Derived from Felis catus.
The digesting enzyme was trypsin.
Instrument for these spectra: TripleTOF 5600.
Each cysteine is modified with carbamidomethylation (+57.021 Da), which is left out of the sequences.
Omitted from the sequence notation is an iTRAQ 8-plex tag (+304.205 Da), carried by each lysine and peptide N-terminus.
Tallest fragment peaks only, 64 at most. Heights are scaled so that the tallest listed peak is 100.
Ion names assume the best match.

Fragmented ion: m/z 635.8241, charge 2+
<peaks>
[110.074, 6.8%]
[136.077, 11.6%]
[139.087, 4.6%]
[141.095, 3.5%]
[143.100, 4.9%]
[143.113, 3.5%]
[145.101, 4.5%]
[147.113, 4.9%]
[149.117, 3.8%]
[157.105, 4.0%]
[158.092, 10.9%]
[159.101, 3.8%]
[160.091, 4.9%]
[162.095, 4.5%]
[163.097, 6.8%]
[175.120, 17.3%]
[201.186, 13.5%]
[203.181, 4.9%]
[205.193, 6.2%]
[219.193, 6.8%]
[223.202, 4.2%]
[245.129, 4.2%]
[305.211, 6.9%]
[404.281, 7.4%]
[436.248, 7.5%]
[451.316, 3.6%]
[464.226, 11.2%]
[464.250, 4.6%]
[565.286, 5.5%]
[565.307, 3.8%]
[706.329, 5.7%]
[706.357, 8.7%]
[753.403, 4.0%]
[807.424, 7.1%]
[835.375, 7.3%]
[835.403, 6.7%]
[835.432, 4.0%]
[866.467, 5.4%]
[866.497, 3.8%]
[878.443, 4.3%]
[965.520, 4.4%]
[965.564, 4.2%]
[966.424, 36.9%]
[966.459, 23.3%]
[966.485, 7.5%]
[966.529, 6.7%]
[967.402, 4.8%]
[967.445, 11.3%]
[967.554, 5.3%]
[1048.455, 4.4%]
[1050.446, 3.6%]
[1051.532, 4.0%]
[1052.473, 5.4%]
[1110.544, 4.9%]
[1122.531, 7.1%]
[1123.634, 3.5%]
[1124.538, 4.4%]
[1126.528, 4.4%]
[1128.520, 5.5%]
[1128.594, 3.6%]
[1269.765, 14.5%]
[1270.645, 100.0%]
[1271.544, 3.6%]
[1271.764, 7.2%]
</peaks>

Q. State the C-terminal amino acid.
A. Arginine [R].

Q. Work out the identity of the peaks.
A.
* 175.120 = y(1) +R
* 464.226 = y(4) +AMS
* 706.357 = y(6) +LE
* 835.403 = y(7) +E
* 436.248 = b(1) +M
* 565.286 = b(2) +E
* 807.424 = b(4) +LE
* 878.443 = b(5) +A
* 158.092 = y(1)-NH3
* 245.129 = y(2)-NH3
* 1270.645 = precursor
* 305.211 = cleaved tag

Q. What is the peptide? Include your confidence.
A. MELEAMSR
Probability: 99%

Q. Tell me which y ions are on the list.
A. y1, y4, y6 and y7.

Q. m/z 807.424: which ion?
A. Identity of m/z 807.424: b(4) - the first 4 residues (MELE), charge 1+.

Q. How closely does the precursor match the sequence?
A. Theory gives m/z 635.8255; the error is then -2.2 ppm.

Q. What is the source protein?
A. Dolichyl-diphosphooligosaccharide-protein glycosyltransferase subunit TMEM258 (A0ABI7ZPE0), residues 110 to 117; it is shared, with other genes numbering 1.